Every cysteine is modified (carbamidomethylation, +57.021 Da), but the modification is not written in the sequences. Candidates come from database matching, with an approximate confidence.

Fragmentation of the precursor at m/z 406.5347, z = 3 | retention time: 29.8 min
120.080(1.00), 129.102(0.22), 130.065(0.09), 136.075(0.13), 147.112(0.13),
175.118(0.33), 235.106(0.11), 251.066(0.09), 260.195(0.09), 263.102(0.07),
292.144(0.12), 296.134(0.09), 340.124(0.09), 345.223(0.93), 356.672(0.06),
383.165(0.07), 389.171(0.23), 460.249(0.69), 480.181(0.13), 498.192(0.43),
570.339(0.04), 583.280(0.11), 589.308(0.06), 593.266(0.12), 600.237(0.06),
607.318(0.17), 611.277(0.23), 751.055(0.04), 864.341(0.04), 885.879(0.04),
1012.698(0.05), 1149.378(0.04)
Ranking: {"ASHSDIFDGIR": 0.99}
Intensity explained: 76%
Cleavages seen: 7 of 10
Protein: ATP synthase subunit alpha (atpA, A0R202)
Residues: 477-487
Observed mass: 1216.582 Da
Assigned peaks: 120.080 is imm F, 175.118 is y1, 235.106 is internal-FD-28, 263.102 is internal-FD, 296.134 is b3, 340.124 is internal-HSD, 345.223 is y3, 383.165 is b4, 460.249 is y4, 480.181 is b5-18, 498.192 is b5, 583.280 is a6, 589.308 is y5-18, 593.266 is b6-18, 607.318 is y5, 611.277 is b6

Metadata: Taxonomy: Mycolicibacterium smegmatis. The sample was digested using trypsin. Fragment spectra were generated by HCD and measured on Orbitrap Fusion Lumos.